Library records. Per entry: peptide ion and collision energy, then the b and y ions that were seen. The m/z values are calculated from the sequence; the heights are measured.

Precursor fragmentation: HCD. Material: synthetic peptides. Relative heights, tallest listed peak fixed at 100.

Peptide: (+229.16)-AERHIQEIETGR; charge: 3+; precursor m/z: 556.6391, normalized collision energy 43
ion at 175.12, 61 "y1"
ion at 232.14, 12 "y2"
ion at 293.68, 19 "b3^2"
ion at 301.21, 16 "b1"
ion at 333.19, 64 "y3"
ion at 362.21, 14 "b4^2"
ion at 418.75, 14 "b5^2"
ion at 430.25, 26 "b2"
ion at 462.23, 23 "y4"
ion at 473.25, 1 "y8^2"
ion at 482.78, 31 "b6^2"
ion at 541.78, 8 "y9^2"
ion at 547.30, 100 "b7^2"
ion at 575.31, 42 "y5"
ion at 586.35, 13 "b3"
ion at 603.84, 24 "b8^2"
ion at 619.83, 11 "y10^2"
ion at 668.36, 29 "b9^2"
ion at 684.35, 3 "y11^2"
ion at 704.36, 27 "y6"
ion at 718.89, 5 "b10^2"
ion at 723.41, 3 "b4"
ion at 747.40, 12 "b11^2"
ion at 832.42, 44 "y7"
ion at 945.50, 22 "y8"
ion at 1082.56, 14 "y9"
ion at 1093.60, 3 "b7"

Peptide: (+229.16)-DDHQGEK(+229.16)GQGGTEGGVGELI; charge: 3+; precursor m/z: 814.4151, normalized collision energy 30
ion at 132.10, 16 "y1"
ion at 245.19, 68 "y2"
ion at 299.15, 3 "b3^2"
ion at 345.20, 29 "b1"
ion at 363.17, 21 "b4^2"
ion at 391.69, 8 "b5^2"
ion at 456.21, 11 "b6^2"
ion at 460.22, 45 "b2"
ion at 597.28, 32 "b3"
ion at 634.84, 34 "b7^2"
ion at 644.36, 3 "y7"
ion at 663.35, 18 "b8^2"
ion at 725.34, 13 "b4"
ion at 727.38, 74 "b9^2"
ion at 755.89, 18 "b10^2"
ion at 784.40, 18 "b11^2"
ion at 834.92, 18 "b12^2"
ion at 899.44, 45 "b13^2"
ion at 911.41, 8 "b6"
ion at 927.95, 24 "b14^2"
ion at 956.46, 71 "b15^2"
ion at 991.51, 3 "y18^2"
ion at 1006.00, 32 "b16^2"
ion at 1034.51, 32 "b17^2"
ion at 1099.03, 100 "b18^2"
ion at 1155.57, 5 "b19^2"

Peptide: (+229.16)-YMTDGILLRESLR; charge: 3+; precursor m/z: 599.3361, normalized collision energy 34
ion at 175.12, 24 "y1"
ion at 375.24, 7 "y3"
ion at 393.23, 4 "b1"
ion at 504.28, 4 "y4"
ion at 524.27, 4 "b2"
ion at 528.83, 100 "y9^2"
ion at 586.34, 2 "y10^2"
ion at 625.32, 2 "b3"
ion at 636.87, 2 "y11^2"
ion at 646.87, 2 "b9^2"
ion at 702.39, 7 "y12^2"
ion at 711.39, 4 "b10^2"
ion at 740.35, 24 "b4"
ion at 754.90, 7 "b11^2"
ion at 797.37, 11 "b5"
ion at 811.44, 9 "b12^2"
ion at 910.45, 7 "b6"

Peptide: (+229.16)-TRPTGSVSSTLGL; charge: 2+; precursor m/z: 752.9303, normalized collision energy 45
ion at 132.10, 44 "y1"
ion at 189.12, 50 "y2"
ion at 302.21, 6 "y3"
ion at 331.22, 27 "b1"
ion at 415.24, 57 "b6^2"
ion at 464.77, 39 "b7^2"
ion at 487.32, 37 "b2"
ion at 508.29, 100 "b8^2"
ion at 551.81, 54 "b9^2"
ion at 587.82, 3 "y12^2"
ion at 602.33, 18 "b10^2"
ion at 742.44, 8 "b5"
ion at 829.47, 31 "b6"
ion at 928.54, 10 "b7"
ion at 1015.57, 13 "b8"
ion at 1018.54, 9 "y11"
ion at 1102.61, 13 "b9"
ion at 1203.65, 6 "b10"

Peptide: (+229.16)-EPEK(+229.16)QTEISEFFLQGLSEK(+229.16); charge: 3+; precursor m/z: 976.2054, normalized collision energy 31
ion at 359.21, 33 "b1"
ion at 376.28, 38 "y1"
ion at 445.76, 4 "y6^2"
ion at 471.79, 4 "b4^2"
ion at 502.30, 5 "y7^2"
ion at 505.32, 20 "y2"
ion at 535.82, 4 "b5^2"
ion at 585.31, 5 "b3"
ion at 586.34, 9 "b6^2"
ion at 592.35, 51 "y3"
ion at 650.86, 39 "b7^2"
ion at 705.43, 25 "y4"
ion at 707.40, 35 "b8^2"
ion at 750.92, 19 "b9^2"
ion at 762.46, 100 "y5"
ion at 815.44, 67 "b10^2"
ion at 888.97, 79 "b11^2"
ion at 890.51, 61 "y6"
ion at 962.51, 99 "b12^2"
ion at 1003.60, 46 "y7"
ion at 1019.05, 70 "b13^2"
ion at 1083.08, 63 "b14^2"
ion at 1111.59, 29 "b15^2"
ion at 1150.67, 29 "y8"
ion at 1168.13, 23 "b16^2"
ion at 1171.67, 8 "b6"
ion at 1211.65, 9 "b17^2"
ion at 1236.18, 4 "y17^2"
ion at 1276.17, 9 "b18^2"
ion at 1284.70, 23 "y18^2"
ion at 1297.74, 15 "y9"
ion at 1300.71, 9 "b7"
ion at 1413.80, 6 "b8"
ion at 1426.78, 4 "y10"
ion at 1513.81, 12 "y11"
ion at 1626.89, 6 "y12"

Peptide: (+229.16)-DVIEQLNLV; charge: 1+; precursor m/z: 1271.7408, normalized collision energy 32
ion at 345.20, 32 "b1"
ion at 444.27, 56 "b2"
ion at 557.35, 55 "b3"
ion at 686.39, 74 "b4"
ion at 814.45, 100 "b5"
ion at 927.53, 51 "b6"
ion at 1041.58, 52 "b7"
ion at 1154.66, 22 "b8"

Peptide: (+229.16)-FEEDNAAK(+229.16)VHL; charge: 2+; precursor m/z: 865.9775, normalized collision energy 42
ion at 269.16, 78 "y2"
ion at 368.23, 11 "y3"
ion at 377.24, 55 "b1"
ion at 506.28, 54 "b2"
ion at 635.32, 27 "b3"
ion at 682.37, 85 "b8^2"
ion at 725.49, 19 "y4"
ion at 731.90, 20 "b9^2"
ion at 750.35, 100 "b4"
ion at 796.52, 11 "y5"
ion at 800.43, 7 "b10^2"
ion at 864.39, 54 "b5"
ion at 867.56, 9 "y6"
ion at 935.43, 60 "b6"
ion at 981.60, 12 "y7"
ion at 1006.47, 57 "b7"
ion at 1096.63, 3 "y8"
ion at 1225.67, 4 "y9"
ion at 1354.72, 3 "y10"
ion at 1363.73, 4 "b8"
ion at 1462.79, 4 "b9"

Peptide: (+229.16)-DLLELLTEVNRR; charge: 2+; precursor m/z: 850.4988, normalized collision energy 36
ion at 175.12, 100 "y1"
ion at 331.22, 6 "y2"
ion at 345.20, 35 "b1"
ion at 458.28, 23 "b2"
ion at 500.80, 3 "y8^2"
ion at 544.33, 10 "y4"
ion at 565.32, 1 "y9^2"
ion at 571.37, 22 "b3"
ion at 621.86, 2 "y10^2"
ion at 673.37, 2 "y5"
ion at 678.40, 62 "y11^2"
ion at 700.41, 38 "b4"
ion at 763.44, 22 "b11^2"
ion at 774.42, 5 "y6"
ion at 813.49, 30 "b5"
ion at 887.51, 4 "y7"
ion at 926.58, 22 "b6"
ion at 1000.59, 10 "y8"
ion at 1027.62, 9 "b7"
ion at 1129.63, 6 "y9"
ion at 1156.67, 14 "b8"
ion at 1242.72, 5 "y10"
ion at 1255.73, 9 "b9"
ion at 1355.80, 6 "y11"
ion at 1369.78, 7 "b10"
ion at 1525.88, 26 "b11"

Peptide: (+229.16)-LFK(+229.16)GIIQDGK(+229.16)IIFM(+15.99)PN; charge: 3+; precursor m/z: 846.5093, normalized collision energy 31
ion at 230.11, 100 "y2"
ion at 343.25, 12 "b1"
ion at 377.15, 16 "y3"
ion at 424.29, 8 "b3^2"
ion at 452.80, 6 "b4^2"
ion at 490.32, 4 "b2"
ion at 509.35, 45 "b5^2"
ion at 524.22, 4 "y4"
ion at 565.89, 41 "b6^2"
ion at 629.92, 29 "b7^2"
ion at 687.43, 78 "b8^2"
ion at 715.94, 2 "b9^2"
ion at 894.57, 20 "b10^2"
ion at 904.60, 2 "b4"
ion at 951.11, 29 "b11^2"
ion at 1007.66, 45 "b12^2"
ion at 1017.69, 4 "b5"
ion at 1081.19, 41 "b13^2"
ion at 1098.14, 2 "y15^2"
ion at 1130.77, 2 "b6"
ion at 1154.71, 31 "b14^2"
ion at 1164.66, 8 "y8"
ion at 1279.69, 2 "y9"
ion at 1373.86, 4 "b8"
ion at 1407.75, 2 "y10"